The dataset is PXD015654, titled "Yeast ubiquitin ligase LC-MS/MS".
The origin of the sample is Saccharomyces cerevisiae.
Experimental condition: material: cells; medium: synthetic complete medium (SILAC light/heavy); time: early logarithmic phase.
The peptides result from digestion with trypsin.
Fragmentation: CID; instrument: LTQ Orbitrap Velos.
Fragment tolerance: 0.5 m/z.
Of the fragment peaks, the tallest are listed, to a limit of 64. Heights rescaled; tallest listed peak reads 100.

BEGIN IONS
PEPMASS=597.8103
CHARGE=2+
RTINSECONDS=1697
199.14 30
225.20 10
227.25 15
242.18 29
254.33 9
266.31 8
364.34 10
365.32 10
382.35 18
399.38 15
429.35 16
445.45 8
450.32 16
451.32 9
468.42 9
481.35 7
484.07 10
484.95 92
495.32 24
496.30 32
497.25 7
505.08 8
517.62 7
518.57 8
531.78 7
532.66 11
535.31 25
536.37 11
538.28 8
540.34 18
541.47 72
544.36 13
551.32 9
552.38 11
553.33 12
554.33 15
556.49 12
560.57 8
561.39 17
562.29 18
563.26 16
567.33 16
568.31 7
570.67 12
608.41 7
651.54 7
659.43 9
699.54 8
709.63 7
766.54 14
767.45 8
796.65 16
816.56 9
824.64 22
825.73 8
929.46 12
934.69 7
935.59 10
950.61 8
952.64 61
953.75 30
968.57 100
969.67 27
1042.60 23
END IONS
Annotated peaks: 429.35 y3 +YIK[Label:13C(6)]; 544.36 y4 +D; 659.43 y5 +D; 796.65 y6 +H; 968.57 y8 +GD; 484.95 y8²⁺; 541.47 y9²⁺ +I; 227.25 b2 +II; 399.38 b4 +GD; 651.54 b6 +HD; 766.54 b7 +D; 929.46 b8 +Y; 1042.60 b9 +I; 950.61 y8-H2O; 266.31 y2 or b3-H2O; 767.45 b7+i; 969.67 y8+i
Interpretation: IIGDHDDYIK[Label:13C(6)]
Confidence: near certain, 99%
Lower-ranked matches: none in contention
Mods: a heavy SILAC label on K10
Formula: C47[13C]6H81N13O18
Monoisotopic mass: 1193.6024 Da
Intensity explained: 41%
Backbone bonds with an ion: 8 of 9
From protein: DUB-associated factor 1 (DUF1, Q99247)
Protein positions: 126-135
Taxon: Saccharomyces cerevisiae
Measured neutral mass: 1193.606 Da
Residues whose order the peaks leave open: G3-D4